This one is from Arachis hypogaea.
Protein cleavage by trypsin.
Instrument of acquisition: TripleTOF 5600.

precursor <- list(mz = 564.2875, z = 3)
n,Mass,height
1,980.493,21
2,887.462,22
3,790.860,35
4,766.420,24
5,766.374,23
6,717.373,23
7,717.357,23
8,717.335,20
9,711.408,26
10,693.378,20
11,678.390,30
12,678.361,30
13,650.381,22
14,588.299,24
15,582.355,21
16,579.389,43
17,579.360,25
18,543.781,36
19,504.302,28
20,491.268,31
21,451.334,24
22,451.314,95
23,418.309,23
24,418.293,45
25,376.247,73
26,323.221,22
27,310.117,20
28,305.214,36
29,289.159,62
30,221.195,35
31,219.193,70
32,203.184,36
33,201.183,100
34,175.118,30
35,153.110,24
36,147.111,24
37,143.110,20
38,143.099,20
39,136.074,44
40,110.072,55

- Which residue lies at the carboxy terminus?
  Lysine [K].

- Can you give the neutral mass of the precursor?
  Multiplying (m/z − 1.00728) by 3 gives a neutral mass of 1689.841 Da.

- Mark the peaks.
  y1+ 451.314
y2+ 582.355
b1+ 376.247
b2+ 504.302
b6+ 980.493

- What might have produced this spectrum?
  [iTRAQ8plex]-AQFDVDEMK[iTRAQ8plex]
Assignment confidence: secure, 99%
Also possible: none

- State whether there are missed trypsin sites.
  Missed cleavages: none.

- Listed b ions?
  b1, b2 and b6.